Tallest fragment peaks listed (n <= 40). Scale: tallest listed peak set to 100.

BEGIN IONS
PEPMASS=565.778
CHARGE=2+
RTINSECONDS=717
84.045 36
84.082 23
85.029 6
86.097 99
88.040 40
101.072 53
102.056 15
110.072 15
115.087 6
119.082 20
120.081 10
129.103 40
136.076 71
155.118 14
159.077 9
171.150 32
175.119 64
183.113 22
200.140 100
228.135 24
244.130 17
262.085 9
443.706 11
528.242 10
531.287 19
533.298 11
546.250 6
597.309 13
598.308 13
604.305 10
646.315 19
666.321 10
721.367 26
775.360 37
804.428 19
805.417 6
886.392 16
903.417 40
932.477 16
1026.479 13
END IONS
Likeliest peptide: NLQEDNLER, probability 0.99
Modified residues: none
Theoretical neutral mass: 1129.5364 Da
Matched intensity: 55%
Bonds covered: 5 of 8
Protein's organism: Mus musculus
Order not fixed by the main ion series: N1-L2, N6-E8
Peak annotations: 200.14 a2 | 86.10 imm L/I | 175.12 y1 | 101.07 imm Q | 88.04 imm D | 903.42 y7 | 775.36 y6 | 84.05 imm E-H2O | 228.14 b2 | 646.32 y5 | 531.29 y4 | 886.39 y7-NH3 | 102.06 imm E

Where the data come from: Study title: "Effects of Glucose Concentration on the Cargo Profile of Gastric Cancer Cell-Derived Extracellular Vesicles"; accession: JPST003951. Species: Mus musculus. The peptides result from digestion with trypsin. Spectrometer: Q Exactive.